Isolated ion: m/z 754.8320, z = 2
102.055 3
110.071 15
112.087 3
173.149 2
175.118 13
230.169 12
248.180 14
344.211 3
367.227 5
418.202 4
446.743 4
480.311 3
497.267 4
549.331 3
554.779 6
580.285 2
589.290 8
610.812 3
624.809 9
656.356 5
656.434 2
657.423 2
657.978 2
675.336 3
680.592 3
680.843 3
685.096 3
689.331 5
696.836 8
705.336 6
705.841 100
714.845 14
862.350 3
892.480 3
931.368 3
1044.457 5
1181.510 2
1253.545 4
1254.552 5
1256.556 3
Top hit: [TMT6plex]-HLS[Phospho]GEEEGGER [99%]
Formula: C55[13C]4H95N17[15N]O26P; Explained intensity: 58%; Backbone bonds with an ion: 5 of 10; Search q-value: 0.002; Protein match: Uncharacterized protein acin1a isoform X1 (acin1a, A0A8M2BIJ9); Protein's organism: Danio rerio; Peptide ends: one end was not made by the enzyme
Annotation:
immonium E	102.055
immonium H	110.071
immonium R-NH3	112.087
y1	175.118
tag ion	230.169
b1	367.227
y4	418.202
b2	480.311
b3-H3PO4	549.331
parent-H3PO4^2	705.841
y8	862.350
y9-H3PO4	931.368
y10-H3PO4	1044.457

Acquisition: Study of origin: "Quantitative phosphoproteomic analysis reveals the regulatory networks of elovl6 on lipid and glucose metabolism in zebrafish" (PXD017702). Origin (species): Danio rerio. Liver lysis in 8 M urea, trypsin digestion, TMT labelling and pooling, high-pH reverse-phase fractionation into 6 fractions, IMAC phosphopeptide enrichment; nanoLC (EASY-nLC 1000) Q Exactive Plus DDA, HCD. Conditions of this sample: material: liver; extract: IMAC phosphopeptide enrichment; tmt mix: wild type and elovl6 knockout livers. Peptides were produced with trypsin as the protease. Instrument used: Q Exactive Plus. Fragmentation used: HCD.